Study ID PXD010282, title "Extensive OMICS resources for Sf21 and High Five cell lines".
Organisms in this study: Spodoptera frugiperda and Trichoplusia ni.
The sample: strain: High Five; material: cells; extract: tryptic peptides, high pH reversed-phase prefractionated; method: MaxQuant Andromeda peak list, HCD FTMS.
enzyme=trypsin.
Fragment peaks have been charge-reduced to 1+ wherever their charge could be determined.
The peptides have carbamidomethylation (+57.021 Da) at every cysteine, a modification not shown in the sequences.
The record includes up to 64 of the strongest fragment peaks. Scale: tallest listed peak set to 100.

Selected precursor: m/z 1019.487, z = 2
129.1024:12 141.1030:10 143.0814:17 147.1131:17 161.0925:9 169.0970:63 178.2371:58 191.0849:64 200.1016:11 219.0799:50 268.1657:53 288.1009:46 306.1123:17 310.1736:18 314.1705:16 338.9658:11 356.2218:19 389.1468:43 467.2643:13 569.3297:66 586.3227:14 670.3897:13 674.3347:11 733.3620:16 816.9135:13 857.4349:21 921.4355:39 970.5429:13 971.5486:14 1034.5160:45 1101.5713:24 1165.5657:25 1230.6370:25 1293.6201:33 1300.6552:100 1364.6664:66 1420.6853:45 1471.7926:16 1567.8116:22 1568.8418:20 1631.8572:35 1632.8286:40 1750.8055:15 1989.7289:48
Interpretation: SMSTPAVAQMLSTM(ox)LYYK
Confidence: 99%
PTMs: oxidation on M14
Cleavages seen: 11 of 17
Order taken from the database: S1-M2, T4-V7, S12-T13, L15-Y16
Marked peaks:
129.1024 12 y1-H2O
141.1030 10 ?
143.0814 17 ?
147.1131 17 y1
161.0925 9 ?
169.0970 63 ?
178.2371 58 ?
191.0849 64 a2
200.1016 11 ?
219.0799 50 b2
268.1657 53 PAV internal
288.1009 46 b3-H2O
306.1123 17 b3
310.1736 18 y2
314.1705 16 ?
338.9658 11 ?
356.2218 19 ?
389.1468 43 b4-H2O
467.2643 13 PAVAQ internal
569.3297 66 ?
586.3227 14 y4
670.3897 13 ?
674.3347 11 ?
733.3620 16 y5
816.9135 13 ?
857.4349 21 y7-CH4SO
921.4355 39 y7
970.5429 13 ?
971.5486 14 ?
1034.5160 45 y8
1101.5713 24 y9-CH4SO
1165.5657 25 y9
1230.6370 25 ?
1293.6201 33 y10
1300.6552 100 y11-CH4SO
1364.6664 66 y11
1420.6853 45 ?
1471.7926 16 ?
1567.8116 22 y14-CH4SO
1568.8418 20 ?
1631.8572 35 ?
1632.8286 40 ?
1750.8055 15 ?
1989.7289 48 ?